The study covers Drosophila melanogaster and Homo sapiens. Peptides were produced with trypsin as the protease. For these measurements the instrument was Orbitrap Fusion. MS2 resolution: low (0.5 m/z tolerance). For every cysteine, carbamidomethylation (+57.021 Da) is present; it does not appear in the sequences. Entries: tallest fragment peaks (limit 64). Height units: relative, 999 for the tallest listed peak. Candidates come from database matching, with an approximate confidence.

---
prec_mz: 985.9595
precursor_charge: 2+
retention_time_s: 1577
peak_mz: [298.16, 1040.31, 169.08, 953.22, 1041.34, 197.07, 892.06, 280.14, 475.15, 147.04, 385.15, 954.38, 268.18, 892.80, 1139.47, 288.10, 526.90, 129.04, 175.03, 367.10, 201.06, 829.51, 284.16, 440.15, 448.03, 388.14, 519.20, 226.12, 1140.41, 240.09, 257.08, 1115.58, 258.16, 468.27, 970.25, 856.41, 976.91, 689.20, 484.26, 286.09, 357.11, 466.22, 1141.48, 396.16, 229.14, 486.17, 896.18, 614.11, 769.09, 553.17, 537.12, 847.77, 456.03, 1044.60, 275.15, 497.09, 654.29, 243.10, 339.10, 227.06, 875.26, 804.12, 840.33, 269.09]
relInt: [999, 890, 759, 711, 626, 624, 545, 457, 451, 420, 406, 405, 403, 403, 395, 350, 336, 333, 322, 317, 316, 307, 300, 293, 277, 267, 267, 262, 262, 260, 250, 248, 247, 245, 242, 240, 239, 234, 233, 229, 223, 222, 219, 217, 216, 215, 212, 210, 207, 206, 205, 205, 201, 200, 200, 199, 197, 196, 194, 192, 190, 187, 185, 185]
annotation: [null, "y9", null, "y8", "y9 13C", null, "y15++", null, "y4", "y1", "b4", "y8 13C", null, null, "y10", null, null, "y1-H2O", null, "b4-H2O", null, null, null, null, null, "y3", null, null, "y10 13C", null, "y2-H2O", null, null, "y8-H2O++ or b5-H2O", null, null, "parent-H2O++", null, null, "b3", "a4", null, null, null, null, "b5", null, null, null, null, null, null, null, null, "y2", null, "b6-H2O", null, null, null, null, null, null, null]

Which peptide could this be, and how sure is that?
TSPVTWCVSGNCFSLQK, probability 0.99

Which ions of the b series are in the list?
b3, b4 and b5.

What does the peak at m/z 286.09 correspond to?
m/z 286.09 represents b3, namely the first 3 residues (TSP), charge 1+.